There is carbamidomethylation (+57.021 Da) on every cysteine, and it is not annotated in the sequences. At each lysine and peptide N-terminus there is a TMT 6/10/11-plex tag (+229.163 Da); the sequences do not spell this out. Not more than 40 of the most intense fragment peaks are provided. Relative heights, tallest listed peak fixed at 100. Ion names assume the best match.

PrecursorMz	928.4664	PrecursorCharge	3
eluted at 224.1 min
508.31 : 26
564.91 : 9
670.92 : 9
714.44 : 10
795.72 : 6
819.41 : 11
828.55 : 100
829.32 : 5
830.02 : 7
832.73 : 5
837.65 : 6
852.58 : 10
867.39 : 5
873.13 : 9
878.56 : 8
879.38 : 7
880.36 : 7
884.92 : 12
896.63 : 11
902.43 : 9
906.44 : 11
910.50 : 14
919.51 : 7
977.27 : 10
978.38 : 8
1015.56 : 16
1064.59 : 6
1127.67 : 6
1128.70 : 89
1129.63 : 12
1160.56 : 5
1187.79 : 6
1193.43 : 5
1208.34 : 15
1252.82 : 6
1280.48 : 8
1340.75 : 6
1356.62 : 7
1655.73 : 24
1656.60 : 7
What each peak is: 1340.75: y9, 670.92: y9++, 714.44: y10++, 1655.73: y12, 828.55: y12++, 884.92: y13++, 902.43: b6, 1015.56: b7, 508.31: b7++, 1128.70: b8, 564.91: b8++, 1356.62: b10, 819.41: y12-H2O++, 1129.63: b8 M+1, 1656.60: y12 M+1
Call: LQSTENLLPMSPEEFDEMSK, 0.90
PTMs: only the fixed ones | Molecular formula: C115[13C]8H197N25[15N]2O41S2 | Theoretical neutral mass: 2782.3811 Da | Share of listed intensity explained: 64% | Bond coverage: 5 of 19 | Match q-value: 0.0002 | Order not shown by the fragments: L1-N6, P9-M10, P12-K20

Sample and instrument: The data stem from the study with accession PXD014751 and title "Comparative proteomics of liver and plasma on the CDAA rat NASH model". Taxonomy: Rattus norvegicus. Recorded for this sample: strain: Han Wistar (RjHan:WI); time: 12 weeks on diet; diet: CDAA and CSAA animals mixed in one TMT plex. The digest was prepared with trypsin. Instrument used: Orbitrap Fusion Lumos. Fragmentation used: CID. MS2 resolution: low (0.5 m/z tolerance).